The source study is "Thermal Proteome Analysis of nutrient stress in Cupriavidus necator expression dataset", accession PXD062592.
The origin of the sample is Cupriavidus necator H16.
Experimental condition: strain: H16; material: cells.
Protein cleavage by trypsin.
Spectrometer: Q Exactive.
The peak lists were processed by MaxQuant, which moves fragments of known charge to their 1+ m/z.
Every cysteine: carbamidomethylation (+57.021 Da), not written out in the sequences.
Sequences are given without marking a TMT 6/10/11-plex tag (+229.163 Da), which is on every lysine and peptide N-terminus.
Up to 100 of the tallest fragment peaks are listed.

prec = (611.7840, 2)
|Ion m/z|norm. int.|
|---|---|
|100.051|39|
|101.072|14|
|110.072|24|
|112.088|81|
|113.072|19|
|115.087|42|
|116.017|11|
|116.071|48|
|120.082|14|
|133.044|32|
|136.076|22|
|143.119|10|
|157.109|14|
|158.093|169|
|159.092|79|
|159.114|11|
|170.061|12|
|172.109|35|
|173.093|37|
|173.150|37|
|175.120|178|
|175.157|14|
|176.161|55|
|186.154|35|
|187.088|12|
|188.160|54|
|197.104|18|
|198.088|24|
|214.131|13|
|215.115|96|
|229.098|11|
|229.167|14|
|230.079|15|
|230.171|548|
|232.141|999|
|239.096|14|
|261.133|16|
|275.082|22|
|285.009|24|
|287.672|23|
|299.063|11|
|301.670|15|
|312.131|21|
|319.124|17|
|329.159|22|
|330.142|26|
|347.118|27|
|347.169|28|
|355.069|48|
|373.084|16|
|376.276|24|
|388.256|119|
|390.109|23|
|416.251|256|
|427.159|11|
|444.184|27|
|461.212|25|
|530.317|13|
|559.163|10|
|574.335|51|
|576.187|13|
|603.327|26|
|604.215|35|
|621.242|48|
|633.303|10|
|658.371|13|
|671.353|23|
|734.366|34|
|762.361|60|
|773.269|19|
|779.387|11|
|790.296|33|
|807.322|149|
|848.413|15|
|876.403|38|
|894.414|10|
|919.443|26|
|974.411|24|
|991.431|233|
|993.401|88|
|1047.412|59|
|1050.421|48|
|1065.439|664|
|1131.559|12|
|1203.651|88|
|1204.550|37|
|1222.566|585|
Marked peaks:
* 175.12 = y1 +R
* 232.14 = y2 +G
* 347.17 = y3 +D
* 461.21 = y4 +N
* 621.24 = y5 +C
* 807.32 = y6 +W
* 416.25 = b1 +W
* 762.36 = b3 +WC
* 876.40 = b4 +N
* 991.43 = b5 +D
* 157.11 = y1-18
* 158.09 = y1-17
* 214.13 = y2-18
* 215.12 = y2-17
* 329.16 = y3-18
* 330.14 = y3-17
* 444.18 = y4-17
* 604.22 = y5-17
* 790.30 = y6-17
* 974.41 = b5-17
* 388.26 = a1
* 574.34 = a2
* 734.37 = a3
* 848.41 = a4
* 1222.57 = precursor
* 230.08 = int ND
* 275.08 = int CN
* 319.12 = int WC-28
* 347.12 = int WC
* 390.11 = int CND
* 576.19 = int WCND
* 112.09 = R-17 immonium
* 133.04 = C(cam) immonium
* 159.09 = W immonium
* 230.17 = tag ion
Potential peptides:
  WWCNDGR: 99%
Molecular formula: C51[13C]4H76N15[15N]O14S
Calculated mass: 1221.5552 Da
Precursor mass error: -1.4 ppm
Cleavages seen: 6 of 6
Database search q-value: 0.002
From protein: Lysozyme C (LYZ, P00698)
Position in protein: 80-86
Organism: Gallus gallus
Order not shown by the fragments: none